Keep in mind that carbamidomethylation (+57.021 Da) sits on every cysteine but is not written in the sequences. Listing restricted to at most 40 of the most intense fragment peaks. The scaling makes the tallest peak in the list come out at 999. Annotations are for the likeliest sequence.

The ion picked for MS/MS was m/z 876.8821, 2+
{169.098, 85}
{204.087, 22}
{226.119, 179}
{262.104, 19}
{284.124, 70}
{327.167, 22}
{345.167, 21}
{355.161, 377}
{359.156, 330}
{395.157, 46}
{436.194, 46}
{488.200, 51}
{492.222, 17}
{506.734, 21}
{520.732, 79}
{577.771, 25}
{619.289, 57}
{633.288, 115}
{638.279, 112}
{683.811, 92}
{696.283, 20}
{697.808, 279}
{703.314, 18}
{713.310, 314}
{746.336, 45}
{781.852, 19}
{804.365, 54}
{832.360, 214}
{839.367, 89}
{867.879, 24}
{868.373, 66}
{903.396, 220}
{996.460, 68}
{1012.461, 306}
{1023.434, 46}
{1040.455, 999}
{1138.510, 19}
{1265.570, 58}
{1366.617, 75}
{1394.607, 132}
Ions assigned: 262.104 is y3 | 359.156 is y4 | 488.200 is y5 | 713.310 is y7 | 703.314 is b6 | 832.360 is b7 | 903.396 is b8 | 1040.455 is b9 | 520.732 is b9^2 | 1265.570 is b11 | 633.288 is b11^2 | 1394.607 is b12 | 697.808 is b12^2 | 746.336 is b13^2 | 781.852 is b14^2 | 839.367 is b15^2 | 696.283 is y7-NH3 | 436.194 is b4-NH3 | 1023.434 is b9-NH3 | 804.365 is a7 | 1012.461 is a9 | 1366.617 is a12 | 867.879 is precursor-H2O^2 | 868.373 is precursor-NH3^2 | 169.098 is internal PA | 226.119 is internal PQ | 284.124 is internal PAD | 355.161 is internal PQE | 492.222 is internal HPQE | 638.279 is internal PQEPAD
Best hit: (pyro)-QANRYSEAHPQEPADG
Conf.: confident
PTMs: cyclisation to pyroglutamate on the N-terminus; Formula: C73H105N23O28; Calculated monoisotopic mass: 1751.7499 Da; Mass error: -0.2 ppm; Backbone bonds with an ion: 9 of 15; Taxon: Mus musculus; Precursor neutral mass: 1751.750 Da; Order taken from the database: Q1-S6, P10-Q11

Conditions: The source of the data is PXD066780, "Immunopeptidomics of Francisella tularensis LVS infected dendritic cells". These are peptides measured without any protease digest. Measurements were performed with Q Exactive as the instrument.